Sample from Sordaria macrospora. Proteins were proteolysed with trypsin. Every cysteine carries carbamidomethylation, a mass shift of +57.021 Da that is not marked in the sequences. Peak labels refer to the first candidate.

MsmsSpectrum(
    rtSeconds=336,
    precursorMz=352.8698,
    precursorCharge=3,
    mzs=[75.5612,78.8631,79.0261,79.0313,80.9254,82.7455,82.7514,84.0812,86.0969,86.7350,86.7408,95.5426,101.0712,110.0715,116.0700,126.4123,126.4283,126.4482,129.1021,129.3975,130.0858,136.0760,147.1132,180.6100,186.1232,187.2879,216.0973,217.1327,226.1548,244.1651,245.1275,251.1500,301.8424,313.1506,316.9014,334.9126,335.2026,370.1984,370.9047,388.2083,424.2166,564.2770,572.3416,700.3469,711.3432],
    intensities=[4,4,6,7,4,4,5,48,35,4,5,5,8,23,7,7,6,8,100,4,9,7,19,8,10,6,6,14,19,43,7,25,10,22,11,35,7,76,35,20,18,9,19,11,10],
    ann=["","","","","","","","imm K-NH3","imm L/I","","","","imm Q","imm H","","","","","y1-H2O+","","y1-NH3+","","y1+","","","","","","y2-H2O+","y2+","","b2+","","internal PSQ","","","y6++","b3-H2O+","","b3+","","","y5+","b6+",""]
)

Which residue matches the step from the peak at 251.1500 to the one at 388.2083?
A gap of 137.0583 fits histidine (H), residue mass 137.0589.

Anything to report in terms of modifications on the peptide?
No, none to report.

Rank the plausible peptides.
  HLHPSQIPK: 0.99

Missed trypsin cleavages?
Missed sites: 0.

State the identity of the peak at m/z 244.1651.
m/z 244.1651 is assigned as y2+, that is, the last 2 residues (PK), charge 1+.